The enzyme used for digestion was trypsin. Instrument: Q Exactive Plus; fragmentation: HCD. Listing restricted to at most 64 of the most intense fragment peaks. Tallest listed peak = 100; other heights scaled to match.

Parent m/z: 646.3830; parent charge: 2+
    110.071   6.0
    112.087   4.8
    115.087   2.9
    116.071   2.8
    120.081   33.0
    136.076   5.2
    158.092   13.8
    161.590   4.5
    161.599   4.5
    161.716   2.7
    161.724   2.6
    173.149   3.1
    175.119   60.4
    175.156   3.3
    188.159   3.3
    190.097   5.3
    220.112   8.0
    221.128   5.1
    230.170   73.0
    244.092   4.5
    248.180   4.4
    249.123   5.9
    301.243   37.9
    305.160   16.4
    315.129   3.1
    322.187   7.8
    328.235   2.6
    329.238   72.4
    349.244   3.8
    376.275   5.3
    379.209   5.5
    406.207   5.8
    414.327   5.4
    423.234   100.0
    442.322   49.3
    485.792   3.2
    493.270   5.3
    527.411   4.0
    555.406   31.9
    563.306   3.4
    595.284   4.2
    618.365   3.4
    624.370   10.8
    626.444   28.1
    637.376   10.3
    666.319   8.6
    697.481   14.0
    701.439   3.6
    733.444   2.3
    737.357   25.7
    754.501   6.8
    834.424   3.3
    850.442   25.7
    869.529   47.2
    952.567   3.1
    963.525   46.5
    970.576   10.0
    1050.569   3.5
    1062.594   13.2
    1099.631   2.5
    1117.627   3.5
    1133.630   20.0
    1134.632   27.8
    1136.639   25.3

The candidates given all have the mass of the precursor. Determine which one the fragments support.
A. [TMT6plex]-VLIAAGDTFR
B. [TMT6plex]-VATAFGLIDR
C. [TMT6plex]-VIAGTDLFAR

Candidate A: [TMT6plex]-VLIAAGDTFR. The b and y ion matches total 16 for A, 4 for B and 6 for C.

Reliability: 99%
Peak labels: imm(R-NH3) at 112.087 | imm(F) at 120.081 | y1-NH3 at 158.092 | y1 at 175.119 | int TF-CO at 221.128 | cleaved tag at 230.170 | int AGD at 244.092 | int TF at 249.123 | a1 at 301.243 | y2-NH3 at 305.160 | int AAGD at 315.129 | y2 at 322.187 | b1 at 329.238 | y3-NH3 at 406.207 | a2 at 414.327 | y3 at 423.234 | b2 at 442.322 | a3 at 527.411 | b3 at 555.406 | y5 at 595.284 | b4 at 626.444 | p-H2O^2+ at 637.376 | y6 at 666.319 | b5 at 697.481 | y7 at 737.357 | b6 at 754.501 | y8 at 850.442 | b7 at 869.529 | b8-H2O at 952.567 | y9 at 963.525 | b8 at 970.576 | b9-H2O at 1099.631